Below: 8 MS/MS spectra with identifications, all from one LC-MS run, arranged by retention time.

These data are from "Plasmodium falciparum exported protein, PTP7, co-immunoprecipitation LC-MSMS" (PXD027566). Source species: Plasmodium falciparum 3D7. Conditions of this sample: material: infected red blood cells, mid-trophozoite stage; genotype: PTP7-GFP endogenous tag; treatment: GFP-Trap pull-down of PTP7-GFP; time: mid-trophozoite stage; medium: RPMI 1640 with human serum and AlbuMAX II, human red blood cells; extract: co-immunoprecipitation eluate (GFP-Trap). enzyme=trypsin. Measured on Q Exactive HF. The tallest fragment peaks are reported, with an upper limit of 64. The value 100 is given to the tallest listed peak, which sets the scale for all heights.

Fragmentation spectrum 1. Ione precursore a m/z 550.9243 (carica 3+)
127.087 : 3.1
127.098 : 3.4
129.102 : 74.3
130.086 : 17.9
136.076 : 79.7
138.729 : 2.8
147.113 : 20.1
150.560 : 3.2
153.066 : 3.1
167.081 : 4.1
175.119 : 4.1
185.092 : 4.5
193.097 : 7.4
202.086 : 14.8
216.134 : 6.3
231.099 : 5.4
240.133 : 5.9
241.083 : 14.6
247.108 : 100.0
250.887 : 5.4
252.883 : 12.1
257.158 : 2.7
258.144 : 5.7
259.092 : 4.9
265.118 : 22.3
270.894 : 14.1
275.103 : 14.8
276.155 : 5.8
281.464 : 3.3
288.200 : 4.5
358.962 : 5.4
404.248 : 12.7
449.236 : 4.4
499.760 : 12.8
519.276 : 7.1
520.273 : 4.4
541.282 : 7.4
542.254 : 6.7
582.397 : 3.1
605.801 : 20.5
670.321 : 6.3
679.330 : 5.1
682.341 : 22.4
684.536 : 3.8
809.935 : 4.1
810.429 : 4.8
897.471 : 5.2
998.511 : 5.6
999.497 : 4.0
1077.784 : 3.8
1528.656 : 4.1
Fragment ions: 147.113 y1 +K | 276.155 y2 +E | 404.248 y3 +K | 519.276 y4 +D | 682.341 y5 +Y | 810.429 y6 +K | 897.471 y7 +S | 449.236 y7(2+) | 998.511 y8 +T | 499.760 y8(2+) | 679.330 y11(2+) +EET | 129.102 y1-H2O | 130.086 y1-NH3 | 258.144 y2-H2O | 541.282 y9-H2O(2+) | 605.801 y10-H2O(2+) | 670.321 y11-H2O(2+) | 275.103 b2-H2O | 265.118 a2 | 216.134 int. SK | 231.099 int. ET | 241.083 int. EE-H2O | 259.092 int. EE | 136.076 imm Y
Leading candidate: EYEETTSKYDKEK selected as M+1
Probability: 0.99
Modifications: none
Species: Plasmodium falciparum

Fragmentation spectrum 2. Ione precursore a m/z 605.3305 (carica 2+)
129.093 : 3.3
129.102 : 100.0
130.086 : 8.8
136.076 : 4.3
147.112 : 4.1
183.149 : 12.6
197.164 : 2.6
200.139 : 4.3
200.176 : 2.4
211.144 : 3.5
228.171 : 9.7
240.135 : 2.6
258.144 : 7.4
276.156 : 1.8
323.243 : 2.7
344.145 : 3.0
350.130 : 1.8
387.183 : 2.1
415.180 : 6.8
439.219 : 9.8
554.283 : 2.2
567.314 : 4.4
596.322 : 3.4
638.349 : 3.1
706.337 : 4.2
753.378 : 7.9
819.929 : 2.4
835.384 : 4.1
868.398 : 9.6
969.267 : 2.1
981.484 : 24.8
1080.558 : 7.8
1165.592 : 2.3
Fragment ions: 147.112 y1 +K | 276.156 y2 +E | 439.219 y3 +Y | 567.314 y4 +K | 638.349 y5 +A | 753.378 y6 +D | 868.398 y7 +D | 981.484 y8 +L | 1080.558 y9 +V | 228.171 b2 +KV | 129.102 y1-H2O | 130.086 y1-NH3 | 258.144 y2-H2O | 211.144 b2-NH3 | 323.243 b3-H2O | 554.283 b5-NH3 | 200.176 a2 | 596.322 p-NH3(2+) | 200.139 int. AK | 344.145 int. LDD | 415.180 int. LDDA | 136.076 imm Y
Leading candidate: KVLDDAKYEK selected as M+1
Probability: 0.99
Modifications: none
Species: Plasmodium falciparum

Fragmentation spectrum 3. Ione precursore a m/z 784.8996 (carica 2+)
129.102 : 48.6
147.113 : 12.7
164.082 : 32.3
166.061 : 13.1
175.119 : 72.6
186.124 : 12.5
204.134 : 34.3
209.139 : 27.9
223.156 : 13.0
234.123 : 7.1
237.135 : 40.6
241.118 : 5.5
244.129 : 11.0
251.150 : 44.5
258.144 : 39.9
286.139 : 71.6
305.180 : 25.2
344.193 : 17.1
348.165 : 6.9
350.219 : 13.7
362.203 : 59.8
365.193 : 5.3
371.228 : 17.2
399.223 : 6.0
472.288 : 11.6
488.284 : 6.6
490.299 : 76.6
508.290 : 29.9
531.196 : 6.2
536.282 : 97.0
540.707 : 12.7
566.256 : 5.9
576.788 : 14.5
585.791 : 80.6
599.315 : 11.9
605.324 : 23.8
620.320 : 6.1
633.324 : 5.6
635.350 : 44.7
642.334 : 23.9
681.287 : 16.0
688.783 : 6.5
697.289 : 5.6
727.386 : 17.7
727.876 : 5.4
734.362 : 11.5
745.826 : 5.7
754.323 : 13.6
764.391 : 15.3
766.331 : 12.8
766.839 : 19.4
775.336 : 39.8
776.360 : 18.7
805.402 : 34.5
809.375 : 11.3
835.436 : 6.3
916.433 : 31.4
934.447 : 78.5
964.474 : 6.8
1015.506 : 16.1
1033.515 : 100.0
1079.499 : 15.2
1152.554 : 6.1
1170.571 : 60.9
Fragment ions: 147.113 y1 +K | 204.134 y2 +G | 305.180 y3 +T | 362.203 y4 +G | 490.299 y5 +K | 605.324 y6 +D | 734.362 y7 +E | 805.402 y8 +A | 934.447 y9 +E | 1033.515 y10 +V | 1170.571 y11 +H | 585.791 y11(2+) | 642.334 y12(2+) +L | 727.386 y14(2+) +GI | 286.139 b3 +N[Deamidated]GI | 399.223 b4 +L | 536.282 b5 +H | 635.350 b6 +V | 764.391 b7 +E | 835.436 b8 +A | 964.474 b9 +E | 1079.499 b10 +D | 129.102 y1-H2O | 186.124 y2-H2O | 344.193 y4-H2O | 472.288 y5-H2O | 916.433 y9-H2O | 1015.506 y10-H2O | 1152.554 y11-H2O | 576.788 y11-H2O(2+) | 633.324 y12-H2O(2+) | 258.144 a3 | 371.228 a4 | 508.290 a5 | 209.139 int. HV-CO | 223.156 int. LH-CO | 237.135 int. HV | 244.129 int. DK | 251.150 int. LH | 350.219 int. LHV
Leading candidate: N[Deamidated]GILHVEAEDKGTGK
Probability: 0.99
Modifications: deamidation on N1
Precursor error: +0.3 ppm

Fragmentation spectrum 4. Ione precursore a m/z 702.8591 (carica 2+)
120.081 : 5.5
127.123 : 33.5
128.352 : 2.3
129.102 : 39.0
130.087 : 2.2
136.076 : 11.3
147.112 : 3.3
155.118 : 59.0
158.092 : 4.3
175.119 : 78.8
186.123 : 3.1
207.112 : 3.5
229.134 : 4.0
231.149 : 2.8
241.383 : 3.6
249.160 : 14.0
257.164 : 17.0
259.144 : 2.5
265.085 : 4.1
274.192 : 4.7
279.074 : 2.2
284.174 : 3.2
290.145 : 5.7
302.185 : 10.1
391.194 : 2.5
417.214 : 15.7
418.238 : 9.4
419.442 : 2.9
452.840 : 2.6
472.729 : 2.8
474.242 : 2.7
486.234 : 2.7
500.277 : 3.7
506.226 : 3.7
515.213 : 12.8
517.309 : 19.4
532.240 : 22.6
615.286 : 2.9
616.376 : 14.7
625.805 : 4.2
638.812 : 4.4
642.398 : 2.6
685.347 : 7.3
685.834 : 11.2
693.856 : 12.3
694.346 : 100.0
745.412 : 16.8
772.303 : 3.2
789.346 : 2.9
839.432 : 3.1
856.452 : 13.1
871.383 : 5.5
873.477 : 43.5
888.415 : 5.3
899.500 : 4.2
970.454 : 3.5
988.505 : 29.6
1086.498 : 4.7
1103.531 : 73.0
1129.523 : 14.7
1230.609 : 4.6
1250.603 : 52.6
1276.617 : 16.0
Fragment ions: 175.119 y1 +R | 290.145 y2 +D | 418.238 y3 +K | 517.309 y4 +V | 616.376 y5 +V | 745.412 y6 +E | 873.477 y7 +Q | 988.505 y8 +D | 1103.531 y9 +D | 1250.603 y10 +F | 625.805 y10(2+) | 155.118 b1 +[Delta:H(2)C(2)]-K | 302.185 b2 +F | 417.214 b3 +D | 532.240 b4 +D | 789.346 b6 +QE | 888.415 b7 +V | 1230.609 b10 +VKD | 158.092 y1-NH3 | 500.277 y4-NH3 | 856.452 y7-NH3 | 1086.498 y9-NH3 | 284.174 b2-H2O | 515.213 b4-NH3 | 871.383 b7-NH3 | 970.454 b8-NH3 | 127.123 a1 | 274.192 a2 | 693.856 p-H2O(2+) | 694.346 p-NH3(2+) | 120.081 imm F
Leading candidate: [Delta:H(2)C(2)]-KFDDQEVVKDR
Probability: 0.90
Modifications: an acetaldehyde adduct on the N-terminus
Precursor error: -0.6 ppm
Species: Plasmodium falciparum

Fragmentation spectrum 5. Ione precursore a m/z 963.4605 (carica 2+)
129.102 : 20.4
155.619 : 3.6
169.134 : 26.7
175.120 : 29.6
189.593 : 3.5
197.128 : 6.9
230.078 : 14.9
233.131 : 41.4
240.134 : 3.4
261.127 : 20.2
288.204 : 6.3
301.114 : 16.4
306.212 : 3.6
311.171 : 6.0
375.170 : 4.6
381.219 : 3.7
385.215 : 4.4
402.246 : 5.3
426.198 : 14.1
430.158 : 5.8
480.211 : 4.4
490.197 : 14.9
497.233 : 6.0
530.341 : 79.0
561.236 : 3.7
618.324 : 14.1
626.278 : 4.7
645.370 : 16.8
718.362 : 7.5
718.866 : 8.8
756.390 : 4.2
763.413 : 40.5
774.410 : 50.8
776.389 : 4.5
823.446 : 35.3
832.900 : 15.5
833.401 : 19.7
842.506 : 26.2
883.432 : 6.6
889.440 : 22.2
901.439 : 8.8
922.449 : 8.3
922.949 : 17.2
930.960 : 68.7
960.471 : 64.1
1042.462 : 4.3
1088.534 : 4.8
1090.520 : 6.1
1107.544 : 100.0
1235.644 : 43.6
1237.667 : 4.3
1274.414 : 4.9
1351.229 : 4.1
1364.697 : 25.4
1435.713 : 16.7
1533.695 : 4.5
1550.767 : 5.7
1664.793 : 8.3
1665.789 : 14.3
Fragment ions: 175.120 y1 +R | 288.204 y2 +L | 402.246 y3 +N | 530.341 y4 +K | 645.370 y5 +D | 774.410 y6 +E | 889.440 y7 +D | 960.471 y8 +A | 1107.544 y9 +F | 1235.644 y10 +K | 618.324 y10(2+) | 1364.697 y11 +E | 1435.713 y12 +A | 718.362 y12(2+) | 1664.793 y14 +ND | 832.900 y14(2+) | 261.127 b2 +M[Oxidation]I | 375.170 b3 +N | 490.197 b4 +D | 561.236 b5 +A | 385.215 y3-NH3 | 1090.520 y9-NH3 | 197.128 b2-CH4SO | 311.171 b3-CH4SO | 426.198 b4-CH4SO | 497.233 b5-CH4SO | 626.278 b6-CH4SO | 901.439 b8-CH4SO | 233.131 a2 | 930.960 p-CH4SO(2+) | 230.078 int. ND | 301.114 int. NDA | 430.158 int. NDAE | 718.866 y12(2+) 13C | 833.401 y14(2+) 13C | 1665.789 y14 13C
Leading candidate: M[Oxidation]INDAEKFADEDKNLR selected as M+1
Probability: 0.99
Modifications: oxidation on M1

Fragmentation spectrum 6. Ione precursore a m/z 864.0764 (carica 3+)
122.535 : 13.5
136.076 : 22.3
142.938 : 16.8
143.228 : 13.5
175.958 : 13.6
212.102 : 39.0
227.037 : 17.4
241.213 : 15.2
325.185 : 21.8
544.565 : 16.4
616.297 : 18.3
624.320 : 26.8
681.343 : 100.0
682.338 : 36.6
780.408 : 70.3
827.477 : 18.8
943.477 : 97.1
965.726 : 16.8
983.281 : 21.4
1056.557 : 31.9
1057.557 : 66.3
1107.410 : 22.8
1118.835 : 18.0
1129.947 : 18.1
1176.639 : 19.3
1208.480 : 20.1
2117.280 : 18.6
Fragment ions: 624.320 y5 | 681.343 y6 +G | 780.408 y7 +V | 943.477 y8 +Y | 1056.557 y9 +L | 616.297 b6 | 1107.410 b11 | 1208.480 b12 +T | 212.102 int. PN | 325.185 int. PNI | 136.076 imm Y | 1057.557 y9 13C
Leading candidate: KDETAASDCADTPNILYVGPHQSR selected as M+2
Probability: 0.90
Modifications: none
Species: Plasmodium falciparum

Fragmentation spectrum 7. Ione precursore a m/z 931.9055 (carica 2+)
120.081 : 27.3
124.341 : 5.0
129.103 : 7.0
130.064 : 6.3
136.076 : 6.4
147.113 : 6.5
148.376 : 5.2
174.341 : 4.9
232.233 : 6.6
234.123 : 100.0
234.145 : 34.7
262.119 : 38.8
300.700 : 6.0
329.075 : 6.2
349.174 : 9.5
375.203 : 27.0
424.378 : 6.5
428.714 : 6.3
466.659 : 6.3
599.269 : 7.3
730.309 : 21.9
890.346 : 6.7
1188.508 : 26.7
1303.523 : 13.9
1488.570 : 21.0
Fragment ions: 147.113 y1 +K | 234.145 y2 +S | 349.174 y3 +D | 599.269 y5 +SY | 730.309 y6 +M | 1188.508 y10 | 1303.523 y11 +N[Deamidated] | 262.119 b2 +NF | 375.203 b3 +L | 129.103 y1-H2O | 234.123 a2 | 120.081 imm F | 136.076 imm Y
Leading candidate: NFLGQN[Deamidated]GTYHMSYDSK
Probability: 0.90
Modifications: deamidation on N6
Precursor error: +1.3 ppm
Species: Plasmodium falciparum

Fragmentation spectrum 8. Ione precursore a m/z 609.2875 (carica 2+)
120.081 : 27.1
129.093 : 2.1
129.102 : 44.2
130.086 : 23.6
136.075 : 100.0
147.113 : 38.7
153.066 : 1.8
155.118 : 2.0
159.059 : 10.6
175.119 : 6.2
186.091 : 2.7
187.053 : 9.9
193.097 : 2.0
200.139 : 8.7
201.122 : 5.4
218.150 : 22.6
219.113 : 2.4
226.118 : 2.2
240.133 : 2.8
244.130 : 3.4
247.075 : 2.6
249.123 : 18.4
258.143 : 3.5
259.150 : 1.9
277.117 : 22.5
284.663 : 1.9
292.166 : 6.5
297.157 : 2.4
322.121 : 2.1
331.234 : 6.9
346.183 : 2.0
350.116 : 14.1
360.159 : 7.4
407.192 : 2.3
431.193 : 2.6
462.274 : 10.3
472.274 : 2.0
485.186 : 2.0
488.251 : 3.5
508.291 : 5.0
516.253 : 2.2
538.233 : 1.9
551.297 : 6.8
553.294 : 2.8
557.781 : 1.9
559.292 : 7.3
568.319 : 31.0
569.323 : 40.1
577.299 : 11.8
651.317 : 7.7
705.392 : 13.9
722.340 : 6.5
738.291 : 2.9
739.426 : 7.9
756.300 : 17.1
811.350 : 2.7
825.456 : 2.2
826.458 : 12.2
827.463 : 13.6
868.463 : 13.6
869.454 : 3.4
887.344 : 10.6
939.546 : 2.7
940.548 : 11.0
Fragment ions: 147.113 y1 +K | 218.150 y2 +A | 331.234 y3 +L | 462.274 y4 +M | 577.299 y5 +D | 705.392 y6 +K | 868.463 y7 +Y | 187.053 b2 +[Delta:H(2)C(2)]-CG | 350.116 b3 +Y | 756.300 b6 +YKD | 887.344 b7 +M | 129.102 y1-H2O | 130.086 y1-NH3 | 200.139 y2-H2O | 201.122 y2-NH3 | 559.292 y5-H2O | 738.291 b6-H2O | 159.059 a2 | 322.121 a3 | 244.130 int. KD | 247.075 int. DM | 292.166 int. YK | 360.159 int. DML | 407.192 int. YKD | 431.193 int. DMLA | 488.251 int. KDML | 538.233 int. YKDM | 136.075 imm Y
Leading candidate: [Delta:H(2)C(2)]-CGYYKDMLAK
Probability: 0.90
Modifications: an acetaldehyde adduct on the N-terminus
Precursor error: -1.3 ppm
Species: Plasmodium falciparum